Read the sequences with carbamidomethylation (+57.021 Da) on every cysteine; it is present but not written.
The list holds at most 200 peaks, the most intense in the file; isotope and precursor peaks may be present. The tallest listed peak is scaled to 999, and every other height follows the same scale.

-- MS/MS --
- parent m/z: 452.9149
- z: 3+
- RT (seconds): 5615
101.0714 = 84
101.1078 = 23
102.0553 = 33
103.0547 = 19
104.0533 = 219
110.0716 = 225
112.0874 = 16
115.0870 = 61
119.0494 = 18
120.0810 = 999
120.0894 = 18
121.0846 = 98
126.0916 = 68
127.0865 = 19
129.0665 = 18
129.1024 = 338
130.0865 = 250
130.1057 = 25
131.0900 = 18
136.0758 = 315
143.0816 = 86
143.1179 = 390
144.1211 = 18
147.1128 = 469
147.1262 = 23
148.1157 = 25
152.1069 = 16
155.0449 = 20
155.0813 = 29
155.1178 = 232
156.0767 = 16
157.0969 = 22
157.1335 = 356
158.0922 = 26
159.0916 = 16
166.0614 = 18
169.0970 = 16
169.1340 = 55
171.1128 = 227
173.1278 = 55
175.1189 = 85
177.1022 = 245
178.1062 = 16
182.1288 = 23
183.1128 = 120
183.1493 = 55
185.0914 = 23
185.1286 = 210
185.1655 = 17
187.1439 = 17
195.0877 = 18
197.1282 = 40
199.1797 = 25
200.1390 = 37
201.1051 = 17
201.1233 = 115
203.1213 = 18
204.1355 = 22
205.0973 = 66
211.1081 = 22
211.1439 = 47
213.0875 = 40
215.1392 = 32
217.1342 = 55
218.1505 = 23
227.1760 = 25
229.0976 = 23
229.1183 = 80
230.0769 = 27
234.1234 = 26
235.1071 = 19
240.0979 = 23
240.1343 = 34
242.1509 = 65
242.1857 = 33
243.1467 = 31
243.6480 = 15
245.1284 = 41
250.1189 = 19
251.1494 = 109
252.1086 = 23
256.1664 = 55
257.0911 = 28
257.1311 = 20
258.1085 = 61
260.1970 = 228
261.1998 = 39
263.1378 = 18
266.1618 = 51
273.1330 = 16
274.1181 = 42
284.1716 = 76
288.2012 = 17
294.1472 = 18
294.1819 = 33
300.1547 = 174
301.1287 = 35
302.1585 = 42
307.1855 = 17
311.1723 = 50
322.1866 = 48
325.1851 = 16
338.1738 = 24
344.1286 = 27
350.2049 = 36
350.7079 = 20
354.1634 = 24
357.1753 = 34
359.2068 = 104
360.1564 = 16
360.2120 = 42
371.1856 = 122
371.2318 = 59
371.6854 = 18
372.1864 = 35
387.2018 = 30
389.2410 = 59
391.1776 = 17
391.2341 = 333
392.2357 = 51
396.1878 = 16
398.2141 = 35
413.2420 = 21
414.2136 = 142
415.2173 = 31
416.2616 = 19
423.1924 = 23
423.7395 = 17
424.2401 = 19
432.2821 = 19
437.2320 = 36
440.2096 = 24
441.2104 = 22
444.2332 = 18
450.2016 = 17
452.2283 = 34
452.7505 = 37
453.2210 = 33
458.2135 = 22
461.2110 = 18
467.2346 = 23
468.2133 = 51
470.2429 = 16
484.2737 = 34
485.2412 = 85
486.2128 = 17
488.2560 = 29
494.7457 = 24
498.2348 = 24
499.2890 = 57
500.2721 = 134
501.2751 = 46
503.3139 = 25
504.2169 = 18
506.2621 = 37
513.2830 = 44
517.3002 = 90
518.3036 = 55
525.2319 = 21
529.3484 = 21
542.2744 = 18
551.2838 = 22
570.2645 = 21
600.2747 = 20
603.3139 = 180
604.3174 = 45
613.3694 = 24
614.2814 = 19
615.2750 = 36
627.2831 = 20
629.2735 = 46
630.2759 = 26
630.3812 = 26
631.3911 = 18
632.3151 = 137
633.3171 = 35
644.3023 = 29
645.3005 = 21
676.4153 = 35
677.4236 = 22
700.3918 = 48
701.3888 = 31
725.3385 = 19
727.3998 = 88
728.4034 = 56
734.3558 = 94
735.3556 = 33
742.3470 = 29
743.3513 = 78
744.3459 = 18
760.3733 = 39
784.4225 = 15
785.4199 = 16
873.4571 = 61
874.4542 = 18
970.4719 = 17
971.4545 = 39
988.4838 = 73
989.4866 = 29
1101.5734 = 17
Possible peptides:
* IAALDLQFSNHK	0.99
Elemental formula: C61H97N17O18; Mass error: +2.3 ppm; Backbone bonds with an ion: 11 of 11; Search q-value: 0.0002; Source protein: Protein-tyrosine-phosphatase (CELE_Y69A2AR.19, Q95XJ2); Protein's organism: Caenorhabditis elegans; Measured neutral mass: 1355.723 Da; Residues the ladder does not order: none
Peak labels:
immonium F: 120.0810
y1: 147.1128
a2: 157.1335
y1-18: 129.1024
y1-17: 130.0865
immonium H: 110.0716
b2: 185.1286
internal ALD: 300.1547
y5: 632.3151
immonium F isotope: 121.0846
y4: 485.2412
immonium Q: 101.0714
y6-17: 743.3513
y2: 284.1716
y8: 988.4838
y7: 873.4571
b3: 256.1664
y2-18: 266.1618
y6: 760.3733
y8-17: 971.4545
y7^2: 437.2320
y3: 398.2141
y5 isotope: 633.3171
internal DLQ: 357.1753
b5: 484.2737
y11^3: 415.2173
y8 isotope: 989.4866
y4-18^2: 234.1234
y1-18 isotope: 130.1057
y1 isotope: 148.1157
y8^2: 494.7457
immonium K: 101.1078
y4-18: 467.2346
y9^2: 551.2838
internal ALDL: 413.2420
y1-17 isotope: 131.0900
y7 isotope: 874.4542
y8-18: 970.4719
y9: 1101.5734
internal FSNH: 486.2128

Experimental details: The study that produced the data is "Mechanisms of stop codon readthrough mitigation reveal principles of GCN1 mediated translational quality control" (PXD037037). Species listed for the study: Caenorhabditis elegans and Homo sapiens. The proteins had been digested by trypsin. Instrument: Q Exactive HF, HCD.